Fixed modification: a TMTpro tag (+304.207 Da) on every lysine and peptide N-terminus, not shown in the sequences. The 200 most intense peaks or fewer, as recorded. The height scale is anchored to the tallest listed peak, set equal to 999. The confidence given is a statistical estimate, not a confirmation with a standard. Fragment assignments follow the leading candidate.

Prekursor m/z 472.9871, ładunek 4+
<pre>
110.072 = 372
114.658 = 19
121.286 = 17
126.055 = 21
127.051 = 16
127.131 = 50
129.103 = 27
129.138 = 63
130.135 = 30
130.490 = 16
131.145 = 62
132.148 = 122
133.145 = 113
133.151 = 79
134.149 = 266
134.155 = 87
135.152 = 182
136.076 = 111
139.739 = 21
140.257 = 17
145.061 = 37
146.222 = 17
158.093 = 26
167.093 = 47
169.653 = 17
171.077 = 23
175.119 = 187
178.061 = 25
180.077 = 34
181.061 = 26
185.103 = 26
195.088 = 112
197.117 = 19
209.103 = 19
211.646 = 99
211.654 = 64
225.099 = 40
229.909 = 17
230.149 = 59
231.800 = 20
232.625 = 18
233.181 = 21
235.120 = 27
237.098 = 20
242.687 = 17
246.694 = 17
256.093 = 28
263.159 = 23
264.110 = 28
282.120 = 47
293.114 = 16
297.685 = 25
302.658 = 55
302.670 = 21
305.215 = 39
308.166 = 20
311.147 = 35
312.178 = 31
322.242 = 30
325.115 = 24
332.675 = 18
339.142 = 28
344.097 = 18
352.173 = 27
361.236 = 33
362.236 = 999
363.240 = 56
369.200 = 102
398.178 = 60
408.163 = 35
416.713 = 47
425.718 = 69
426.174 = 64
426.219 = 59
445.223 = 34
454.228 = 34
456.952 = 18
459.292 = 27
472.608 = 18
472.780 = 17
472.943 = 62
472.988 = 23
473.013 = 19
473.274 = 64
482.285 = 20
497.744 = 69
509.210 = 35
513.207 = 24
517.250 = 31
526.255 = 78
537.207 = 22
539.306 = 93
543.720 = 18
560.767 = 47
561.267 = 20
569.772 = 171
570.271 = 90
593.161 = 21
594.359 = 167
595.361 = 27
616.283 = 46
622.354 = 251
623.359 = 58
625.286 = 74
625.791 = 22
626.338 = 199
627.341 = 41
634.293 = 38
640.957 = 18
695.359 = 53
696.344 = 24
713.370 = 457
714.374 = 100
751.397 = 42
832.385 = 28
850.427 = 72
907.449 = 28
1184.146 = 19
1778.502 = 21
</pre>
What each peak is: 175.119 -> y1+, 312.178 -> y2+, 369.200 -> y3+, 185.103 -> y3++, 482.285 -> y4+, 539.306 -> y5+, 626.338 -> y6+, 713.370 -> y7+, 850.427 -> y8+, 425.718 -> y8++, 907.449 -> y9+, 454.228 -> y9++, 497.744 -> y10++, 526.255 -> y11++, 569.772 -> y12++, 634.293 -> y13++, 362.236 -> b1+, 459.292 -> b2+, 622.354 -> b3+, 751.397 -> b4+, 158.093 -> y1-NH3+, 352.173 -> y3-NH3+, 695.359 -> y7-H2O+, 696.344 -> y7-NH3+, 416.713 -> y8-H2O++, 445.223 -> y9-H2O++, 517.250 -> y11-H2O++, 560.767 -> y12-H2O++, 625.286 -> y13-H2O++, 594.359 -> a3+, 472.988 -> parent++++, 127.051 -> int(SG-H2O), 145.061 -> int(SG), 167.093 -> int(GH-CO), 195.088 -> int(GH), 225.099 -> int(HS), 264.110 -> int(SGH-H2O), 282.120 -> int(SGH), 293.114 -> int(YE), 339.142 -> int(GSGH), 110.072 -> H immonium, 136.076 -> Y immonium, 305.215 -> tag ion, 127.131 -> reporter ion, 129.138 -> reporter ion, 130.135 -> reporter ion, 131.145 -> reporter ion, 132.148 -> reporter ion, 133.145 -> reporter ion, 133.151 -> reporter ion, 134.149 -> reporter ion, 134.155 -> reporter ion, 135.152 -> reporter ion, 363.240 -> b1+ iso1, 426.219 -> y8++ iso1, 561.267 -> y12-H2O++ iso1, 570.271 -> y12++ iso1, 595.361 -> a3+ iso1, 623.359 -> b3+ iso1, 625.791 -> y13-H2O++ iso1, 627.341 -> y6+ iso1, 714.374 -> y7+ iso1
Matches:
1. GPYESGSGHSSGLGHR 0.99
Mods: only the fixed ones
Monoisotopic mass: 1887.9148 Da
Bonds covered: 15 of 15
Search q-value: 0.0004
Organism: Homo sapiens
Neutral mass: 1887.919 Da
Order taken from the database: none

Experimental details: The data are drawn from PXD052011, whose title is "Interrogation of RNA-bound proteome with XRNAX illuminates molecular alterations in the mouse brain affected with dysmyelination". This sample is of Mus musculus origin. Conditions of this sample: material: whole brain. Peptides were produced with trypsin as the protease. Instrument: Q Exactive HF-X (fragmentation by HCD).